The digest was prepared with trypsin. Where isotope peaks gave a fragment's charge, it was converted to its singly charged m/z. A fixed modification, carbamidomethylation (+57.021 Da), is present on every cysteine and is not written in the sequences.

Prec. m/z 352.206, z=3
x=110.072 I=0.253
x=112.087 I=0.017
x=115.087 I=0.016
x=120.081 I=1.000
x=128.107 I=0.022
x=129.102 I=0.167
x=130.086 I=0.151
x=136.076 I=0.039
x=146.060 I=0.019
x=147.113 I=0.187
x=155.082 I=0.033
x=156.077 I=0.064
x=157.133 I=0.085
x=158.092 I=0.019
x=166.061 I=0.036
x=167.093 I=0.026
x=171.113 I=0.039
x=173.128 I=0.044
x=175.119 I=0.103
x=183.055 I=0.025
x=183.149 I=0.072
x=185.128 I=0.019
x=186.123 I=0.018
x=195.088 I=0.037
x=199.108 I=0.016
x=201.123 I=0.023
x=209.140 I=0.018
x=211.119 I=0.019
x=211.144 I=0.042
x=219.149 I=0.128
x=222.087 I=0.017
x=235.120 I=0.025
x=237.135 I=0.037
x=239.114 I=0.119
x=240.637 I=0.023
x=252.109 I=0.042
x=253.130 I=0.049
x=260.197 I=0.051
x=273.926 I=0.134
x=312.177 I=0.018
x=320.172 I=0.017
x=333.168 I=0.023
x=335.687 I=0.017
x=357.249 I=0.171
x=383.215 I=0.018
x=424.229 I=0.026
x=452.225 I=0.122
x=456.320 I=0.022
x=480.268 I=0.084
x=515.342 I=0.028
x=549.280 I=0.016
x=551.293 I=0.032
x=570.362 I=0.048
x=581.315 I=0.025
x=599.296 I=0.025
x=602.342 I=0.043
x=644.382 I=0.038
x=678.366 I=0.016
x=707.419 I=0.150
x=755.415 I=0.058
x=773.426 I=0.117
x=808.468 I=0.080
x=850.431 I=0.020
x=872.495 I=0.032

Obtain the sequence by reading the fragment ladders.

A precursor at m/z 352.206 with charge 3+ means a neutral mass of 1053.596 Da.

Reading from the C-terminal end, the y series starts at water plus a proton (19.018):
y1 147.113: +128.095 = K
y2 260.197: +113.084 = L/I
y3 357.249: +97.052 = P
y4 456.320: +99.071 = V
y5 570.362: +114.042 = N
y6 707.419: +137.057 = H
y7 808.468: +101.049 = T
Taking the last y ion from MH+ leaves 246.14 = perhaps F + V (order unknown)

From these steps alone: (246.14 Da)THNVPLK. Any L could be I.

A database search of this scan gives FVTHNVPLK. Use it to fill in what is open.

Gap 246.14 -> FV (246.137)
Calculated mass 1053.597 Da; observed 1053.596 Da.

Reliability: firm
Peak identities:
ion	m/z
H immonium	110.07
F immonium	120.08
y1-H2O	129.10
y1-NH3	130.09
y1	147.11
VT-CO internal	173.13
PL-CO internal	183.15
VT internal	201.12
TH-CO internal	211.12
PL internal	211.14
a2	219.15
TH internal	239.11
HN internal	252.11
y2	260.20
y3	357.25
VTHN internal	452.23
y4	456.32
y5	570.36
b5	599.30
y6	707.42
y7	808.47